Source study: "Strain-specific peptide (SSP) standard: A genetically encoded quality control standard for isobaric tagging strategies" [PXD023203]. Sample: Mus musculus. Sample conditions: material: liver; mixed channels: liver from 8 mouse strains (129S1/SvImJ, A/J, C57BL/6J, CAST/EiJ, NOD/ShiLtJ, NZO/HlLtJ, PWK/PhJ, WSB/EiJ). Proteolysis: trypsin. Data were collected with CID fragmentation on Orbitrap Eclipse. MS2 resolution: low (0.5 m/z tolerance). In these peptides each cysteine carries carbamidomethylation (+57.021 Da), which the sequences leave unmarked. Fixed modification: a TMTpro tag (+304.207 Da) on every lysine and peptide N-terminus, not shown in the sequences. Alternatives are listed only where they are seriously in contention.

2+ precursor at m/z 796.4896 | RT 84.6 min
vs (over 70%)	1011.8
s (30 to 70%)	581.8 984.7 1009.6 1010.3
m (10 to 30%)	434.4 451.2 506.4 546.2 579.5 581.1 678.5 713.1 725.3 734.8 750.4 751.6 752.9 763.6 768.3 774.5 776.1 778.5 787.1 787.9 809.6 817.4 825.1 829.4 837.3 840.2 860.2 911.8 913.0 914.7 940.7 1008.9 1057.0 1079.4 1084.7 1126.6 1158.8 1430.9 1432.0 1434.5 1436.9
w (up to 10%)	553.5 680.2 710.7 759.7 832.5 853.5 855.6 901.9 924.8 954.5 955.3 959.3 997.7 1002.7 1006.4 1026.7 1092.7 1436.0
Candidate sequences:
1. EFPPPVLGK	high
Mods: only the fixed ones
Elemental formula: C64[13C]14H124N12[15N]4O18
Bond coverage: 5 of 8
Residues whose order the peaks leave open: P4-L7
Interpreted peaks: 1011.8 [y7]; 581.8 [b2]; 1158.8 [y8]; 434.4 [b1]; 914.7 [y6]; 451.2 [y1]; 678.5 [b3]; 1084.7 [b7]; 553.5 [a2]